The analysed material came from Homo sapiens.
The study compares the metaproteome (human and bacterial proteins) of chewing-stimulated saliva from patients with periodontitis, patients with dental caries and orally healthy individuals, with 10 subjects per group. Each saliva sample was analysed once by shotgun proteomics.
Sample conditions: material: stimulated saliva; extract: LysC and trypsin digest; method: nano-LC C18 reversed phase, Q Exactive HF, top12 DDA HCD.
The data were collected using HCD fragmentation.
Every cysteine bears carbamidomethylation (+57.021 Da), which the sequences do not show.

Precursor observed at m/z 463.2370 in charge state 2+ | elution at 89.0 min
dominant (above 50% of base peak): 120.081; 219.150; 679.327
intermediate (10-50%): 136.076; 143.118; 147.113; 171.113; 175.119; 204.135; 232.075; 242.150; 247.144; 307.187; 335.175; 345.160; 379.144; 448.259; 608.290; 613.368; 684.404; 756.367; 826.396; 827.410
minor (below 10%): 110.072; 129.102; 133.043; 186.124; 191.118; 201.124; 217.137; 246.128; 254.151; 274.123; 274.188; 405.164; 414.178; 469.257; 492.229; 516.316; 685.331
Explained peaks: 120.08: imm. F, 129.10: y1-H2O+, 133.04: imm. C(cam), 147.11: y1+, 186.12: y2-H2O+, 204.14: y2+, 219.15: a2+, 232.08: int(AC), 246.13: int(CL-CO), 247.14: b2+, 274.12: int(CL), 335.18: y3+, 345.16: int(ACL), 379.14: int(FAC), 405.16: int(CLM), 448.26: y4+, 492.23: int(FACL), 608.29: y5+, 679.33: y6+, 826.40: y7+
Candidates, best first:
* VFACLMGK [confident]
Mods: only the fixed ones | Calculated monoisotopic mass: 924.4561 Da | Explained intensity: 64% | Backbone bonds with an ion: 7 of 7 | Order not shown by the fragments: none